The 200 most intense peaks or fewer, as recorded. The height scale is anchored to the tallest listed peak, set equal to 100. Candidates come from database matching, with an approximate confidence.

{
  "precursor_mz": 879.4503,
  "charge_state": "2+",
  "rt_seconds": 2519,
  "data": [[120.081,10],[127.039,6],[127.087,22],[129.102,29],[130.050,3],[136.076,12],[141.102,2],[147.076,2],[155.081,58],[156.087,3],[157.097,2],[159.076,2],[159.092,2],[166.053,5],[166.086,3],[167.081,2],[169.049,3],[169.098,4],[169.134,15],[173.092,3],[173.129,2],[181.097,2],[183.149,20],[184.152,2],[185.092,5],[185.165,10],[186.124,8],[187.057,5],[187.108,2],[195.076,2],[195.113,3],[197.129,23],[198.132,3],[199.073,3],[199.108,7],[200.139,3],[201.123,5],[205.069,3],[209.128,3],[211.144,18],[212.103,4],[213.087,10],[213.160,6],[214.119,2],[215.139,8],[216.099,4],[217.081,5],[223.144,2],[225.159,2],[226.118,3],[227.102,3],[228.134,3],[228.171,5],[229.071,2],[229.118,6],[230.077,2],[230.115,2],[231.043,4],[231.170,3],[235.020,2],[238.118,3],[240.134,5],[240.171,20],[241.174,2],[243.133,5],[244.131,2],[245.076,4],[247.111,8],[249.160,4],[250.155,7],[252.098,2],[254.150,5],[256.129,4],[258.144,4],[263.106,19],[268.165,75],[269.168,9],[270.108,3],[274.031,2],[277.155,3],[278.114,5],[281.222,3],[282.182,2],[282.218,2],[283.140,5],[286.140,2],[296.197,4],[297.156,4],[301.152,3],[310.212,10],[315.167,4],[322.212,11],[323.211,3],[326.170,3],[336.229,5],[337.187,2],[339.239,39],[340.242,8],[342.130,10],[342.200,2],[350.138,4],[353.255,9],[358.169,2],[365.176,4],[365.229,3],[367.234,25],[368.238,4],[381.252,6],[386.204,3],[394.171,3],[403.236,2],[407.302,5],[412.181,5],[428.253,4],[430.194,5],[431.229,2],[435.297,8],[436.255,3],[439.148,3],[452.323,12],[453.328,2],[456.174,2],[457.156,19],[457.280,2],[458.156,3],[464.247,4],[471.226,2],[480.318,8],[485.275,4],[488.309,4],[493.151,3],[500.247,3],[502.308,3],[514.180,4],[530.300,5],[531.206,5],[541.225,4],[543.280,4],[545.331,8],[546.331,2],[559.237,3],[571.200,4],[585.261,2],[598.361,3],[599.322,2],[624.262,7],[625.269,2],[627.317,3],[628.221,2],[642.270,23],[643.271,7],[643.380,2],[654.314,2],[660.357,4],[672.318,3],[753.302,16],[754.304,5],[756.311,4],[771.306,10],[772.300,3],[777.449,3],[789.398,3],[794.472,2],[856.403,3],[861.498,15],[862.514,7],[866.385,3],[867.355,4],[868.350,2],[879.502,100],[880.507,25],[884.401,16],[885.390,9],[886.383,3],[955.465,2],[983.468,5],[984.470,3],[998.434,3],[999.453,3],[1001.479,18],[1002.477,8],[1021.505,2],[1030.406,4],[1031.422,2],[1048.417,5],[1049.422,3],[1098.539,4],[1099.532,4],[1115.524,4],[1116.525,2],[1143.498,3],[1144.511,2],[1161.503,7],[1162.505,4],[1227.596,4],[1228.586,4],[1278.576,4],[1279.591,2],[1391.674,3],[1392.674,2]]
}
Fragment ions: y2 +LV = 231.170; y4 +KE = 488.309; y5 +G = 545.331; y6 +D = 660.357; y7 +E = 789.398; y9 +PD = 1001.479; y10 +N = 1115.524; y11 +Y = 1278.576; y12 +I = 1391.674; b2 +GP = 155.081; b3 +L = 268.165; b4 +V = 367.234; b5 +I = 480.318; b6 +Y = 643.380; b10 = 1098.539; y2-18 = 213.160; y3-18 = 342.200; y9-18 = 983.468; b3-18 = 250.155; a2 = 127.087; a3 = 240.171; a4 = 339.239; a5 = 452.323; int(GKE-18) = 297.156; int(DGK) = 301.152; int(PLV) = 310.212; int(GKE) = 315.167; int(PDE) = 342.130; int(GKEL) = 428.253; int(EDGK) = 430.194; int(NPDE) = 456.174; int(PDED) = 457.156; int(PDEDG) = 514.180; int(PDEDGK) = 642.270; Imm-Y = 136.076; a3 13C = 241.174; b3 13C = 269.168; a4 13C = 340.242; b4 13C = 368.238; a5 13C = 453.328; int(PDED) 13C = 458.156; y5 13C = 546.331; int(PDEDGK) 13C = 643.271; y9-18 13C = 984.470; y9 13C = 1002.477; y10 13C = 1116.525; y12 13C = 1392.674
What it could be:
1. GPLVIYNPDEDGKELV | 0.99
Mods: none
Theoretical neutral mass: 1756.8883 Da
Precursor error: -1.3 ppm
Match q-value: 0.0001
Peptide ends: one end was not made by the enzyme
Stretches of unproven order: G1-P2, P8-D9, K13-E14, L15-V16

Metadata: The study profiles surface-exposed and secreted proteins of allergenic fungal conidia by trypsin shaving, comparing the Aspergillus fumigatus surface proteome across growth temperatures and germination stages, and extends the comparison to Alternaria alternata, Penicillium rubens and Cladosporium herbarum. The proteins had been digested by trypsin. Run on Q Exactive.